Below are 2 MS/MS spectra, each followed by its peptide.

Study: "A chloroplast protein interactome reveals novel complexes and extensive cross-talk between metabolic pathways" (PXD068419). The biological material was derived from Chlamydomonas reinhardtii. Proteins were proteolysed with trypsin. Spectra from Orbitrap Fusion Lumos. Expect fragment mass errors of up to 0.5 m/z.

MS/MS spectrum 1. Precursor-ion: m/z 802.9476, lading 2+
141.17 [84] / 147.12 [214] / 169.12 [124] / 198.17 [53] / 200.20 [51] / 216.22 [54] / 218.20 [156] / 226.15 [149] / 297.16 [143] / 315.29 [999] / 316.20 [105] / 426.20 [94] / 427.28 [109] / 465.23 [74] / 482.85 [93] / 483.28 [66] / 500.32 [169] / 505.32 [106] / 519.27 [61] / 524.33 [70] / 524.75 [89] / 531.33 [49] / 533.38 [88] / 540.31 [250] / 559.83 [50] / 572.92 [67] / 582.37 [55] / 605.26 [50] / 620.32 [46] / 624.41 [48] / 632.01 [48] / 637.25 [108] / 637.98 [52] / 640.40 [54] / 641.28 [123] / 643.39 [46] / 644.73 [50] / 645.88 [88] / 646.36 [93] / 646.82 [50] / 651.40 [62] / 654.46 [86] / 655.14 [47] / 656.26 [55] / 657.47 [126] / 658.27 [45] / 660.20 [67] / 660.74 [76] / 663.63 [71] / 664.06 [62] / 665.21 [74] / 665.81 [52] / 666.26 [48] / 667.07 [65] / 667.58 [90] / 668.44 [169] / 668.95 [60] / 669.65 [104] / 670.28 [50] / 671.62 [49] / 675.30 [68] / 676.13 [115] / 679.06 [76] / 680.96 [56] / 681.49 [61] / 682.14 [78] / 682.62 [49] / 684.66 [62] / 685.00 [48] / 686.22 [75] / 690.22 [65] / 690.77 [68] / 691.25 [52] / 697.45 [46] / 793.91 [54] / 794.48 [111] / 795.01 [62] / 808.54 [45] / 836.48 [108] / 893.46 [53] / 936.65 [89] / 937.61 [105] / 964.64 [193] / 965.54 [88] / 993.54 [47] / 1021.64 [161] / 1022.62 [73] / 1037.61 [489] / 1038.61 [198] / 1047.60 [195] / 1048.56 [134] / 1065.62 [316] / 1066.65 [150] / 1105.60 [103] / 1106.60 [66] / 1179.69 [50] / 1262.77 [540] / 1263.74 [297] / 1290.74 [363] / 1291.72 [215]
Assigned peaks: 147.12 (y1), 198.17 (b3-H2O), 200.20 (y2-H2O), 216.22 (b3), 218.20 (y2), 297.16 (y3-H2O), 315.29 (y3), 426.20 (y4-NH3), 482.85 (b10^2), 483.28 (b5-NH3), 500.32 (b5), 533.38 (b11^2), 540.31 (y5), 624.41 (y6-NH3), 640.40 (a7), 641.28 (y6), 645.88 (b13^2), 651.40 (b7-NH3), 668.44 (b7), 808.54 (a9), 836.48 (b9), 937.61 (y9), 964.64 (b10), 965.54 (b10 iso1), 1037.61 (a11), 1047.60 (b11-H2O), 1065.62 (b11), 1066.65 (b11 iso1), 1105.60 (y11), 1106.60 (y11 iso1), 1262.77 (a13), 1290.74 (b13), 1291.72 (b13 iso1)
Hits:
- AGSKRPAPAQTPQPAK: high, 99%
Modified residues: none; Elemental formula: C69H117N23O21; Explained intensity: 53%; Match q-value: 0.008

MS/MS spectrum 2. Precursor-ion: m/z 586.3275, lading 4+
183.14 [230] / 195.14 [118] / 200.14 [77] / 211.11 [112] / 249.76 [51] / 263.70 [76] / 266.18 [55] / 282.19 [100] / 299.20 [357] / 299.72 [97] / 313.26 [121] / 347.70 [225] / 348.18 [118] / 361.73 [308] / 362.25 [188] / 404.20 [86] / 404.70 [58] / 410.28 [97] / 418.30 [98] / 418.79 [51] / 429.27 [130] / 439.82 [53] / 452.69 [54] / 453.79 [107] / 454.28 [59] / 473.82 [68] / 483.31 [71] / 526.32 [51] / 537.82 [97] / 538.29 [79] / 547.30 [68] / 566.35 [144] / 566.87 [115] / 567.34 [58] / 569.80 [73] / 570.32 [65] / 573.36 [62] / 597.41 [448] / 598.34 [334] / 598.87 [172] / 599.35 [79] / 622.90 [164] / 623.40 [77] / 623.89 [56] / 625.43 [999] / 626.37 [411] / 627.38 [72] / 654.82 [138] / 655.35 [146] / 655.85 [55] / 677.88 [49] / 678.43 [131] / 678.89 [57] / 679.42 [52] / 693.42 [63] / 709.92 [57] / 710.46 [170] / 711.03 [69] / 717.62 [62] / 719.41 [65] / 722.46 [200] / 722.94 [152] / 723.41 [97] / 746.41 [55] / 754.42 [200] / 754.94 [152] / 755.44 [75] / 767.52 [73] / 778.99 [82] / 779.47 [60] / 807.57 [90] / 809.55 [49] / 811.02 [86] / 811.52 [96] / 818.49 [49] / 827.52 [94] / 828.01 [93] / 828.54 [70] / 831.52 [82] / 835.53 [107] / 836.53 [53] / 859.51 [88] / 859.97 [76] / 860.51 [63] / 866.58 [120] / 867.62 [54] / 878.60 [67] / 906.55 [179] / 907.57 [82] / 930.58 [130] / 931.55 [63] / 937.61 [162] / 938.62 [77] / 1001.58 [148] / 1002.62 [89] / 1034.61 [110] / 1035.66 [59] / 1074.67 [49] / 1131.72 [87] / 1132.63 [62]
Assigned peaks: 263.70 (b5^2), 313.26 (b6^2), 361.73 (b7^2), 418.30 (b8^2), 429.27 (b4), 453.79 (b9^2), 526.32 (b5), 547.30 (y5), 597.41 (a6), 625.43 (b6), 626.37 (b6 iso1), 654.82 (y12^2), 722.46 (b7), 754.42 (y14^2), 807.57 (a8), 811.02 (y15^2), 818.49 (b8-NH3), 831.52 (y7), 835.53 (b8), 836.53 (b8 iso1), 859.51 (y16^2), 878.60 (a9), 906.55 (b9), 907.57 (b9 iso1), 930.58 (y8), 931.55 (y8 iso1), 1001.58 (y9), 1002.62 (y9 iso1), 1034.61 (b10), 1035.66 (b10 iso1)
Hits:
- SQRGPVPLAQLGHAVQRPVGM(ox)K: high, 99%
Modified residues: oxidation on M21; Elemental formula: C101H172N34O28S; Explained intensity: 41%; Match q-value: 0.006